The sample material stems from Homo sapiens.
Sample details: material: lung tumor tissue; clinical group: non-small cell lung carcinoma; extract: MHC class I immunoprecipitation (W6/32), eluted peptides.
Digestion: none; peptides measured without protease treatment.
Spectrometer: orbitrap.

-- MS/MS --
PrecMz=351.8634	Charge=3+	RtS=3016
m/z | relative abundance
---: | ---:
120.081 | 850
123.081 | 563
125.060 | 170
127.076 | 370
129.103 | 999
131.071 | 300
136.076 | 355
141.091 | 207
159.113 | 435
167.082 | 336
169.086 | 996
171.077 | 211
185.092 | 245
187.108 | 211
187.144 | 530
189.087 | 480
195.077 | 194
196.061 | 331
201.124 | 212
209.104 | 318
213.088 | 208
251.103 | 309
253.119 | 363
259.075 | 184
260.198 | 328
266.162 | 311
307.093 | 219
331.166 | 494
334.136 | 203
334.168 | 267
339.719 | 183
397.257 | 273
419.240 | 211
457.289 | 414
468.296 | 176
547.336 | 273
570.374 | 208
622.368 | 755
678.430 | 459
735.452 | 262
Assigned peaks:
mz,ion
260.198,y2
397.257,y3
468.296,y4
678.430,y6
339.719,y6(2+)
201.124,a2
Suggested sequence: VEM[Oxidation]PLAHKL
ID confidence: high, 90%
Alternatives: n/a
Molecular formula: C47H80N12O13S
Theoretical neutral mass: 1052.5689 Da
Species: Homo sapiens
Residues the ladder does not order: V1-M3, P4-L5, K8-L9